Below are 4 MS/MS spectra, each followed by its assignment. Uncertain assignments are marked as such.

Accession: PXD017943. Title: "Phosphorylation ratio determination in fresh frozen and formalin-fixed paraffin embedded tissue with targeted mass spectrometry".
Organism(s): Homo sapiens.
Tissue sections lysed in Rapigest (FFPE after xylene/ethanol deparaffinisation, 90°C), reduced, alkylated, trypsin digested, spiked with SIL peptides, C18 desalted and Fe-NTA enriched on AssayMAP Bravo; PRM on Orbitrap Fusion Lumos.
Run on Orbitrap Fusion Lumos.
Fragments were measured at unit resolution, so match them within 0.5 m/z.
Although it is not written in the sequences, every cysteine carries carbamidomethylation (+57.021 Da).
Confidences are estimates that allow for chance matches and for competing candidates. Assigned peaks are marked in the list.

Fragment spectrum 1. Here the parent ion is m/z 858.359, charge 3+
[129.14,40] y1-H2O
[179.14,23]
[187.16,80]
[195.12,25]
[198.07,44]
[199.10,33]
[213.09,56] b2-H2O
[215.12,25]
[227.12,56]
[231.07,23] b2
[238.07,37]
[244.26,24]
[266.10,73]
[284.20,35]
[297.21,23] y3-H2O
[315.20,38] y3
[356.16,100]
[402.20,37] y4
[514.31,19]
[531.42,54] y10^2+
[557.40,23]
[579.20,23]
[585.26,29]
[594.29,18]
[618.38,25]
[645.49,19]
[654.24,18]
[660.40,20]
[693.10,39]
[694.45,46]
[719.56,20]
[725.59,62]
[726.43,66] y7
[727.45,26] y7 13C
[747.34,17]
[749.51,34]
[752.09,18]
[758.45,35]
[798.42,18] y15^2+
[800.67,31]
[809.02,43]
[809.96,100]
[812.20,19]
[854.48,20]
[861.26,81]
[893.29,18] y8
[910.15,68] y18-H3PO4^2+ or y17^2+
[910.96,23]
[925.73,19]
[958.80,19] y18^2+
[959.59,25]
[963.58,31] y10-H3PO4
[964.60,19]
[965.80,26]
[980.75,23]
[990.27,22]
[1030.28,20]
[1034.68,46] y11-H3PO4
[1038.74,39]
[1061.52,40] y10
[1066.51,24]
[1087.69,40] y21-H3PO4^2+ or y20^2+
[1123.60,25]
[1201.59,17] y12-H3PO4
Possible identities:
#1 ETAPEEPGS[Phospho]PAKS[Phospho]APAS[Phospho]PVQSPAK: 0.98

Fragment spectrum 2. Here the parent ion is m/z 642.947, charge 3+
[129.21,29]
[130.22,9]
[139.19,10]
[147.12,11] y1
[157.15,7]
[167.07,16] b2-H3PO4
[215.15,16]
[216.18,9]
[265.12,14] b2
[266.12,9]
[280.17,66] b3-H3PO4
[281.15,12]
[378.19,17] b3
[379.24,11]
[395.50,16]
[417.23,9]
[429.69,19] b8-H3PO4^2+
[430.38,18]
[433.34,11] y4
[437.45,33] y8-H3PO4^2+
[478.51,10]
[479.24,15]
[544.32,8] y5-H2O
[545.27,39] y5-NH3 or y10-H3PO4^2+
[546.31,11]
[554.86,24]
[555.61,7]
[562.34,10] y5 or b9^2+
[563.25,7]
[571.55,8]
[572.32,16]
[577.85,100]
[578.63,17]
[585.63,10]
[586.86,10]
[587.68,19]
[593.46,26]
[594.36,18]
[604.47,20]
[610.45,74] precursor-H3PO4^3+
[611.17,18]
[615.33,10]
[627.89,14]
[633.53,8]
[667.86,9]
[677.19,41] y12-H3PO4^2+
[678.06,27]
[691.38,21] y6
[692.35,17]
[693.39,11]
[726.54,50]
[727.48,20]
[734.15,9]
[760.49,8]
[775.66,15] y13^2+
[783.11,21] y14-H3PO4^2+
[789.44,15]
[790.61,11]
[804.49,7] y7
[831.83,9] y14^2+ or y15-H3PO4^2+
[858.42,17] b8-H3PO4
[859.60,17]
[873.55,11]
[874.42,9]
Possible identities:
#1 S[Phospho]PLVS[Phospho]PSKS[Phospho]LEEGTKK: 0.55
#2 S[Phospho]PLVSPS[Phospho]KS[Phospho]LEEGTKK: 0.30
#3 S[Phospho]PLVS[Phospho]PS[Phospho]KSLEEGTKK: 0.10

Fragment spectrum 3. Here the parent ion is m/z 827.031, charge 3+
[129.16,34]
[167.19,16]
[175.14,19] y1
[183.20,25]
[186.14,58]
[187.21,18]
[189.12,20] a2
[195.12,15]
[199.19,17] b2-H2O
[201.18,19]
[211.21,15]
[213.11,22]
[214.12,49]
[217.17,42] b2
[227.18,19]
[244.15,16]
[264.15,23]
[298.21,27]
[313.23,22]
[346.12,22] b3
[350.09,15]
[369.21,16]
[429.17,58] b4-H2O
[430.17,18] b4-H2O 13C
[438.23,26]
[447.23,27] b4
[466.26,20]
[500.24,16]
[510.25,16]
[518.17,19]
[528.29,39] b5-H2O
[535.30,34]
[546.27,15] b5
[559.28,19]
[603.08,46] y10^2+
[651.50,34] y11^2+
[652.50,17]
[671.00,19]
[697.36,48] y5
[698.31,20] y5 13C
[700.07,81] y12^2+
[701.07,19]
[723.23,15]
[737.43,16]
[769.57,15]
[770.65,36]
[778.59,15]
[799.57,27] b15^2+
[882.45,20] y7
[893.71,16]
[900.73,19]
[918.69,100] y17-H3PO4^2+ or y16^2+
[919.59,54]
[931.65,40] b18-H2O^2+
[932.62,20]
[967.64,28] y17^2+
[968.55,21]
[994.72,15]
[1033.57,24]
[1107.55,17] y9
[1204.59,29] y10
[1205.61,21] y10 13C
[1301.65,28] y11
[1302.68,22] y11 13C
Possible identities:
#1 SEETVPEAAS[Phospho]PPPPQGQPYFDR: 0.99

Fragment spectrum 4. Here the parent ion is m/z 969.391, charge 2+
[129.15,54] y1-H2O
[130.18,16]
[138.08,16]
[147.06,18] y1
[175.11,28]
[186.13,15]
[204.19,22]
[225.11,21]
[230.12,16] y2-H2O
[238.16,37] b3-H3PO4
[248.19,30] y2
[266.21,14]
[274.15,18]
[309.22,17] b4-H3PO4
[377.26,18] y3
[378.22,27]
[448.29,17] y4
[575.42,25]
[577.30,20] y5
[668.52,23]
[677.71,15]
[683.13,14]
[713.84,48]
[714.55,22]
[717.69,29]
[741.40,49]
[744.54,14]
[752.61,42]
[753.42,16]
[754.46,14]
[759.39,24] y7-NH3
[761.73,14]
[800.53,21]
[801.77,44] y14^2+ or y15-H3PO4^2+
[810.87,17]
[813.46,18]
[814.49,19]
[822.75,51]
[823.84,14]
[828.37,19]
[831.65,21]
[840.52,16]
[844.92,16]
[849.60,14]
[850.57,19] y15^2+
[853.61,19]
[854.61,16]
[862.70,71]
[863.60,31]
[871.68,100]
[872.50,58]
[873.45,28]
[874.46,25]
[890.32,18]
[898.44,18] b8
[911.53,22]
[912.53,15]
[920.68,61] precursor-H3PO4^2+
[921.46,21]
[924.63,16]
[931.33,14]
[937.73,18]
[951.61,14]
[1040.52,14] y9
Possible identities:
#1 S[Phospho]APAS[Phospho]PVQS[Phospho]PAKEAETK: 0.99